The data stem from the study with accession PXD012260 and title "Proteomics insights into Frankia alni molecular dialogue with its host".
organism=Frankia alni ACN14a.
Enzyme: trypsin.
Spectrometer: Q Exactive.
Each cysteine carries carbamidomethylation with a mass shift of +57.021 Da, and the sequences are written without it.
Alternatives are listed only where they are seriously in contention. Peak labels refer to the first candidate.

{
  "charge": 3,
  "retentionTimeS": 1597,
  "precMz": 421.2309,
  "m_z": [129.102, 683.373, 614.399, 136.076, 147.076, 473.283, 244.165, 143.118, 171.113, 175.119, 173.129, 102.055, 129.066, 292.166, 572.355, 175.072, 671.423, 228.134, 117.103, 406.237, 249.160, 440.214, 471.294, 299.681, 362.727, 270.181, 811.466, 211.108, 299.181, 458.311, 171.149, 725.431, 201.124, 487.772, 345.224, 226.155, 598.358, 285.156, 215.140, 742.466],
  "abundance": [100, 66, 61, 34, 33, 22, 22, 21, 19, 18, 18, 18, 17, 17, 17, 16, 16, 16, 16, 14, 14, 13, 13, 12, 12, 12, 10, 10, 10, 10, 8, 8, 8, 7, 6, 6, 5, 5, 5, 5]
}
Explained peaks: y_2 at 244.165, y_4 at 471.294, y_6 at 683.373, y_7 at 811.466, y_7 2+ at 406.237, y_8 2+ at 487.772, b_2 at 175.072, y_1-H2O at 129.102, y_2-H2O at 226.155, a_2 at 147.076, int(PDLN) at 440.214, imm(Y) at 136.076
Match: SSLYKPDLNPK
Confidence in the match: firm
Calculated mass: 1260.6714 Da
Mass error: -0.4 ppm
Matched intensity: 45%
Bonds covered: 6 of 10
Organism: Frankia alni
Neutral mass: 1260.671 Da